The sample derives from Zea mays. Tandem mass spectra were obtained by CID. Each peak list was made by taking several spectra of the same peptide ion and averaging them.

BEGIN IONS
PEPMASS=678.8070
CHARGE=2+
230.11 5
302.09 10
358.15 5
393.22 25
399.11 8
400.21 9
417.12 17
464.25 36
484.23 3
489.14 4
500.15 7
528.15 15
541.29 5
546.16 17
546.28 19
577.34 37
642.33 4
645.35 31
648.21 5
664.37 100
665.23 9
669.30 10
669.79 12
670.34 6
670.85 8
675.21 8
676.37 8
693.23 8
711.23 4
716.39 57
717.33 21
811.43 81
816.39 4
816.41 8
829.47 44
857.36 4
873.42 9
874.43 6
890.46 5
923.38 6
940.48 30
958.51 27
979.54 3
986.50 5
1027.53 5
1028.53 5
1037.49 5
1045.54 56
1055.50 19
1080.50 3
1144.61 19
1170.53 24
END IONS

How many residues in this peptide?
Peptide length = 12 residues.

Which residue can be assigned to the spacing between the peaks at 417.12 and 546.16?
The step is 129.04; glutamate (E) has residue mass 129.04 and matches it.

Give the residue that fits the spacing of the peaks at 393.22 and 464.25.
The step is 71.03; alanine (A) has residue mass 71.04 and matches it.

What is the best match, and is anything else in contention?
1. GEDDEFSLAFAR, 99%

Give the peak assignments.
- y3, 393.22
- y4, 464.25
- y5, 577.34
- y6, 664.37
- y7, 811.43
- y8, 940.48
- y9, 1055.50
- y10, 1170.53
- b3, 302.09
- b4, 417.12
- b5, 546.16
- b6, 693.23
- y9-H2O, 1037.49
- b4-H2O, 399.11
- b5-H2O, 528.15
- b6-H2O, 675.21
- a6, 665.23
- precursor-H2O++, 669.79
- int. EDDE, 489.14

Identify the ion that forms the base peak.
Assignment for m/z 664.37: y6, i.e. the last 6 residues (SLAFAR), charge 1+.

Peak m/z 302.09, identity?
The ion b3 gives the peak at m/z 302.09; it corresponds to the first 3 residues (GED), charge 1+.

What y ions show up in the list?
y3, y4, y5, y6, y7, y8, y9 and y10.

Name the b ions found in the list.
b3, b4, b5 and b6.